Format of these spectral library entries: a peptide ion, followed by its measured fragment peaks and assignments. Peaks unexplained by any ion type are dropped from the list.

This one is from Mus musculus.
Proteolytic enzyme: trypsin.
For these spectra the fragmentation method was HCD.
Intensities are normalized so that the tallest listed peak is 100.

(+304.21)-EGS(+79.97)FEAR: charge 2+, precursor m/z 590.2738
112.087 : 1.1 "imm(R-NH3)"
158.093 : 3.5 "y1-NH3"
175.120 : 10.8 "y1"
229.130 : 3.4 "y2-NH3"
246.157 : 25.4 "y2"
305.216 : 1.7 "whole tag"
375.200 : 1.4 "y3"
434.259 : 4.2 "b1"
491.280 : 1.5 "b2"
522.269 : 5.2 "y4"
541.285 : 100.0 "prec-H3PO4(2+)"
560.302 : 5.1 "b3-H3PO4"
648.312 : 9.0 "y6-H3PO4"
707.371 : 6.7 "b4-H3PO4"
836.413 : 15.7 "b5-H3PO4"
907.451 : 2.4 "b6-H3PO4"
Est. probability: 99%

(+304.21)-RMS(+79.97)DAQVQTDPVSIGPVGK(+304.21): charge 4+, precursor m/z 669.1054
155.082 : 16.4 "internal GP"
169.134 : 30.2 "internal PV-CO"
173.129 : 4.8 "internal SI-CO"
197.129 : 10.6 "internal PV"
201.124 : 3.6 "internal SI"
228.135 : 2.5 "internal QV"
254.151 : 4.7 "internal GPV"
266.151 : 18.7 "internal PVS-H2O"
284.162 : 8.4 "internal PVS"
305.215 : 5.4 "whole tag"
345.142 : 2.8 "internal QTD"
352.736 : 21.0 "y4(2+)"
381.247 : 6.8 "y5(2+)"
388.707 : 3.1 "b4-H3PO4(2+)"
437.696 : 2.9 "b4(2+)"
451.321 : 30.3 "y1"
454.268 : 2.2 "internal PVSIG"
473.214 : 4.1 "b5(2+)"
488.255 : 6.2 "b6-H3PO4(2+)"
508.343 : 100.0 "y2"
537.244 : 26.4 "b6(2+)"
537.790 : 5.3 "b7-H3PO4(2+)"
586.778 : 22.4 "b7(2+)"
601.819 : 9.1 "b8-H3PO4(2+)"
607.412 : 31.6 "y3"
650.808 : 20.0 "b8(2+)"
652.343 : 3.0 "b9-H3PO4(2+)"
661.380 : 4.9 "b3-H3PO4"
692.327 : 11.2 "b9-H2O(2+)"
704.465 : 46.2 "y4"
709.856 : 57.3 "b10-H3PO4(2+)"
749.840 : 12.9 "b10-H2O(2+)"
758.384 : 4.1 "b11-H3PO4(2+)"
758.845 : 94.0 "b10(2+)"
761.486 : 30.2 "y5"
776.405 : 3.8 "b4-H3PO4"
807.372 : 3.9 "b11(2+)"
807.918 : 4.5 "b12-H3PO4(2+)"
851.434 : 4.4 "b13-H3PO4(2+)"
856.906 : 5.2 "b12(2+)"
874.384 : 6.2 "b4"
874.570 : 2.5 "y6"
891.417 : 15.0 "b13-H2O(2+)"
945.420 : 2.3 "b5"
975.503 : 3.3 "b6-H3PO4"
1073.479 : 4.1 "b6"
1074.571 : 2.9 "b7-H3PO4"
1172.548 : 3.9 "b7"
1202.631 : 2.7 "b8-H3PO4"
1418.705 : 7.3 "b10-H3PO4"
1516.682 : 3.6 "b10"
Est. probability: 99%

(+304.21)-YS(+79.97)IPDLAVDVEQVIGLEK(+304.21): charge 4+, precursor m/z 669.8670
143.118 : 9.6 "internal AV-CO"
171.113 : 6.2 "internal AV"
185.093 : 2.2 "internal PD-CO"
187.108 : 6.1 "internal VD-CO"
200.140 : 2.6 "internal QV-CO"
201.124 : 1.7 "internal DL-CO"
213.088 : 31.2 "internal PD"
215.103 : 7.3 "internal VD"
215.140 : 1.9 "internal LE-CO"
228.135 : 2.8 "internal QV"
229.119 : 4.7 "internal DL"
240.099 : 7.6 "internal EQ-H2O"
243.135 : 2.2 "internal LE"
258.109 : 9.5 "internal EQ"
281.681 : 5.4 "y2-H2O(2+)"
284.198 : 1.5 "internal LAV"
286.141 : 6.2 "internal AVD"
300.157 : 2.2 "internal DLA"
305.216 : 6.7 "whole tag"
314.172 : 2.8 "internal VDV"
326.172 : 11.4 "internal IPD"
339.167 : 3.5 "internal VEQ-H2O"
344.146 : 5.9 "internal DVE"
357.178 : 8.3 "internal VEQ"
385.210 : 2.5 "internal AVDV"
397.210 : 9.2 "internal PDLA"
399.225 : 2.8 "internal DLAV"
440.285 : 3.0 "a1"
443.215 : 3.0 "internal VDVE"
451.322 : 54.7 "y1"
456.247 : 2.0 "internal VEQV"
468.280 : 12.5 "b1"
472.206 : 8.2 "internal DVEQ"
496.278 : 4.3 "internal PDLAV"
537.301 : 39.4 "b2-H3PO4"
562.354 : 9.4 "y2-H2O"
580.365 : 57.9 "y2"
611.306 : 11.9 "internal PDLAVD"
650.386 : 100.0 "b3-H3PO4"
693.449 : 13.9 "y3"
732.460 : 3.4 "y4-H2O"
748.363 : 10.4 "b3"
750.471 : 63.5 "y4"
862.466 : 34.2 "b5-H3PO4"
863.555 : 21.2 "y5"
960.443 : 26.8 "b5"
962.624 : 4.2 "y6"
975.550 : 5.3 "b6-H3PO4"
1046.588 : 6.1 "b7-H3PO4"
1073.527 : 4.5 "b6"
1144.565 : 5.2 "b7"
1145.657 : 2.1 "b8-H3PO4"
1146.661 : 2.1 "b8-H3PO4 isotope"
1243.635 : 1.9 "b8"
1244.637 : 2.0 "b8 isotope"
1260.683 : 2.3 "b9-H3PO4"
1261.687 : 2.7 "b9-H3PO4 isotope"
1358.661 : 2.0 "b9"
1359.663 : 2.1 "b9 isotope"
Est. probability: 99%

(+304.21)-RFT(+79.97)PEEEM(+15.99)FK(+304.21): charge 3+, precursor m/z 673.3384
120.081 : 3.6 "imm(F)"
199.108 : 2.8 "internal PE-CO"
227.103 : 3.8 "internal PE"
231.162 : 11.2 "b1(2+)"
304.697 : 3.4 "b2(2+)"
305.215 : 6.8 "whole tag"
346.215 : 100.0 "b3-H3PO4(2+)"
356.146 : 4.2 "internal PEE"
395.203 : 4.9 "b3(2+)"
451.321 : 23.9 "y1"
459.263 : 4.4 "b5-H3PO4(2+)"
461.316 : 4.2 "b1"
485.189 : 2.6 "internal PEEE"
508.252 : 4.0 "b5(2+)"
523.784 : 4.0 "b6-H3PO4(2+)"
572.773 : 6.2 "b6(2+)"
580.390 : 2.1 "a2"
583.312 : 3.1 "y7-CH4SO(2+)"
588.306 : 5.3 "b7-H3PO4(2+)"
591.359 : 2.3 "b2-NH3"
598.390 : 17.4 "y2"
608.383 : 2.6 "b2"
615.307 : 2.3 "y7(2+)"
637.294 : 3.5 "b7(2+)"
640.679 : 10.8 "prec-H3PO4(3+)"
652.005 : 7.2 "prec-CH4SO(3+)"
681.428 : 11.4 "y3-CH4SO"
691.423 : 44.5 "b3-H3PO4"
745.426 : 3.1 "y3"
810.470 : 6.4 "y4-CH4SO"
939.513 : 5.7 "y5-CH4SO"
1003.511 : 2.1 "y5"
1165.609 : 17.7 "y7-CH4SO"
1175.603 : 2.3 "b7-H3PO4"
1229.607 : 6.2 "y7"
Est. probability: 99%

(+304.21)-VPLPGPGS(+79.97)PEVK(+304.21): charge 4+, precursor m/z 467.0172
155.082 : 4.6 "internal PG"
199.108 : 1.5 "internal PE-CO"
227.103 : 2.5 "internal PE"
275.699 : 1.1 "y2(2+)"
305.215 : 8.6 "whole tag"
309.157 : 2.1 "internal PGPG"
322.081 : 1.2 "internal PGS(+79.97)"
376.289 : 11.8 "a1"
388.747 : 1.5 "y4(2+)"
404.284 : 100.0 "b1"
423.258 : 5.5 "y5-H3PO4(2+)"
451.321 : 43.4 "y1"
500.295 : 1.8 "y7-H3PO4(2+)"
501.337 : 3.7 "b2"
528.806 : 3.7 "y8-H3PO4(2+)"
550.390 : 17.6 "y2"
577.332 : 5.6 "y9-H3PO4(2+)"
586.426 : 5.1 "a3"
614.421 : 19.3 "b3"
661.422 : 3.9 "y3-H2O"
679.432 : 3.0 "y3"
768.496 : 2.7 "b5"
776.486 : 5.6 "y4"
902.528 : 1.9 "y6-H3PO4"
Est. probability: 99%

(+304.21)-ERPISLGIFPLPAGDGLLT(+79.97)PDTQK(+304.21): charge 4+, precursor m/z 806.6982
120.081 : 34.5 "imm(F)"
226.119 : 14.9 "internal PAG"
296.125 : 14.6 "internal PDT-H2O"
305.215 : 23.2 "whole tag"
314.136 : 11.2 "internal PDT"
341.146 : 28.7 "internal PAGD"
398.168 : 16.2 "internal PAGDG"
434.258 : 7.0 "b1"
437.753 : 7.6 "y5-H2O(2+)"
446.758 : 20.9 "y5(2+)"
451.321 : 100.0 "y1"
488.276 : 11.0 "y6-H3PO4(2+)"
511.253 : 7.2 "internal PAGDGL"
529.322 : 10.2 "b7(2+)"
544.819 : 8.0 "y7-H3PO4(2+)"
579.380 : 24.0 "y2"
585.864 : 18.5 "b8(2+)"
659.398 : 49.4 "b9(2+)"
680.428 : 28.9 "y3"
707.925 : 15.2 "b10(2+)"
708.427 : 25.7 "b10(2+) isotope"
764.467 : 33.6 "b11(2+)"
795.456 : 19.2 "y4"
892.509 : 29.3 "y5"
963.046 : 5.8 "b16(2+)"
975.545 : 12.0 "y6-H3PO4"
976.548 : 12.0 "y6-H3PO4 isotope"
1057.637 : 6.1 "b7"
1058.639 : 6.5 "b7 isotope"
1142.725 : 7.6 "a8"
1170.721 : 10.9 "b8"
1171.723 : 12.8 "b8 isotope"
1289.795 : 8.1 "a9"
1317.790 : 14.2 "b9"
1499.933 : 5.7 "a11"
1527.928 : 7.1 "b11"
Est. probability: 99%